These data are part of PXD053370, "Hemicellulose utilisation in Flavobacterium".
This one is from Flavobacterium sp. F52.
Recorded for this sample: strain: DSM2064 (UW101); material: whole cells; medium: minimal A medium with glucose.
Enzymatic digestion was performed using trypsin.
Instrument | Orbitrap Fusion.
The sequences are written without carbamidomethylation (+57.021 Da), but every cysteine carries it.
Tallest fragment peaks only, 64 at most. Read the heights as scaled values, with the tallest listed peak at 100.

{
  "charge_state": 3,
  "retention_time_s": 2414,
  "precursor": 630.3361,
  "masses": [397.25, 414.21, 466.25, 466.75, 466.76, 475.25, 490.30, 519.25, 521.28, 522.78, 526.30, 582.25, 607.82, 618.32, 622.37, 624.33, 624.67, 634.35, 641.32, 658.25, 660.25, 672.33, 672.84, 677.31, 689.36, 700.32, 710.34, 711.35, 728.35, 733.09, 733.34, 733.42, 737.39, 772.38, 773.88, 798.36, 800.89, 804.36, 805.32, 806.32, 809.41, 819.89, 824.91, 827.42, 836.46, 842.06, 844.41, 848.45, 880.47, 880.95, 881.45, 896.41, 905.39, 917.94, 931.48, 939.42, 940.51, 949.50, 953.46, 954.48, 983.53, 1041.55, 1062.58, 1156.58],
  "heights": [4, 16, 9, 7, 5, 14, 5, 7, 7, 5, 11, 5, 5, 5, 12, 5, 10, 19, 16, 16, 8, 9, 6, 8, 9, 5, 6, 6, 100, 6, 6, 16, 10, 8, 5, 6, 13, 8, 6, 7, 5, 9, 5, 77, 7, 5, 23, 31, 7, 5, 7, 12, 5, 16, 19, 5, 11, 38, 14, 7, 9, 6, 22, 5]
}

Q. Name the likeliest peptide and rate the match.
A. KLTFSGVDTLVSDLEHK
Conf.: 0.99

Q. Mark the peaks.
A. 728.35 y6 | 827.42 y7 | 949.50 b9 | 848.45 b8 | 1062.58 b10 | 634.35 b6 | 931.48 b9-H2O | 414.21 y7^2 | 641.32 y5 | 733.42 b7 | 475.25 b9^2 | 526.30 y4 | 940.51 y8 | 624.67 p-NH3^3 | 466.25 b9-H2O^2 | 521.28 y9^2 | 881.45 y16^2+i | 710.34 y6-H2O | 1041.55 y9 | 1156.58 y10 | 624.33 p-H2O^3 | 490.30 b4 | 809.41 y7-H2O | 773.88 y14^2 | 522.78 b10-H2O^2 | 880.95 y16^2